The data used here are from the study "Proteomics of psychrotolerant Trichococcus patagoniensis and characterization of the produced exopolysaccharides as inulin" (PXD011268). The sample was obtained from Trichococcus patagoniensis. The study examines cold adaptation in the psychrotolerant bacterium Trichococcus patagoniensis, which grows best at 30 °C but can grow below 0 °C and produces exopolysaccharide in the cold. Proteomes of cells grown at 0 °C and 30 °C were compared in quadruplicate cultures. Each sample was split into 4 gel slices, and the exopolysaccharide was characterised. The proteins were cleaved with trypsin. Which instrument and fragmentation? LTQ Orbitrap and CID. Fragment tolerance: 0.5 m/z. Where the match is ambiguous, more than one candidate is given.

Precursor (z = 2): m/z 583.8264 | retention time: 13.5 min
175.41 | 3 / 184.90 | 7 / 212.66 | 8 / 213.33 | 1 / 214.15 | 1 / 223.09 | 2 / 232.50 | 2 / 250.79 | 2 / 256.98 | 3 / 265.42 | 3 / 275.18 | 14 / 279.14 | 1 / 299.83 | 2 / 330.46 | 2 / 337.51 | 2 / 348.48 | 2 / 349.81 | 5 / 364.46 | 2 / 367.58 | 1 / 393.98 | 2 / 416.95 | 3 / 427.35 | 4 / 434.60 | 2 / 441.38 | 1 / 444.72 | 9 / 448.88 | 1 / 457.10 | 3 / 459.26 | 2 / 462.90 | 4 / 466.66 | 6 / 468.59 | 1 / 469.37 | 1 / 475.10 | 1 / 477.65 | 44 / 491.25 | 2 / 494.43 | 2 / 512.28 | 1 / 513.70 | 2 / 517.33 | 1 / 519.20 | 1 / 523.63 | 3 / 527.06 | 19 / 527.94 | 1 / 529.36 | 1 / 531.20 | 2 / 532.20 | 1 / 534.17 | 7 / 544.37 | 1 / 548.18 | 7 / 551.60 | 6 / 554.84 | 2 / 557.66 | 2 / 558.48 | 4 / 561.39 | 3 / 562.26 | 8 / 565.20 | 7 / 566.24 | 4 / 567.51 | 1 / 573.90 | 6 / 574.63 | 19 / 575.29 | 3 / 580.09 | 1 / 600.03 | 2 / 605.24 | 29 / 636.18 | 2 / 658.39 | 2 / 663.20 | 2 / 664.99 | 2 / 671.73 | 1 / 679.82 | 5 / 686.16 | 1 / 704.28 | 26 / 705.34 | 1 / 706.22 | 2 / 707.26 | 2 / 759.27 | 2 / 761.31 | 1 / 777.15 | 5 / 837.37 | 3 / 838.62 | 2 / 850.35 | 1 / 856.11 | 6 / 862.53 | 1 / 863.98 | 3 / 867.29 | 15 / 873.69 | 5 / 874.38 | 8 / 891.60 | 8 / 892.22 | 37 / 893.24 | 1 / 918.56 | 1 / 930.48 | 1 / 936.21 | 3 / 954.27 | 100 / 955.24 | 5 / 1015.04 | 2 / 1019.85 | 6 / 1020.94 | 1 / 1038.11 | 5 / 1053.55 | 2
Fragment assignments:
| m/z | ion |
|---|---|
| 275.18 | y2+ +KK |
| 548.18 | y5+ +GTD |
| 605.24 | y6+ +G |
| 704.28 | y7+ +V |
| 867.29 | y8+ +Y |
| 954.27 | y9+ +S |
| 477.65 | y9++ |
| 527.06 | y10++ +V |
| 562.26 | b5+ |
| 777.15 | b8+ +GGT |
| 892.22 | b9+ +D |
| 256.98 | y2-H2O+ |
| 531.20 | y5-NH3+ |
| 874.38 | b9-H2O+ |
| 184.90 | a2+ |
| 534.17 | a5+ |
| 574.63 | prec-H2O++ |
| 705.34 | y7+ 13C |
| 893.24 | b9+ 13C |
| 955.24 | y9+ 13C |
Suggested sequence: IVSYVGGTDKK, 0.99
Mods: none | Monoisotopic mass: 1165.6343 Da | Observed mass: 1165.638 Da | Stretches of unproven order: G7-T8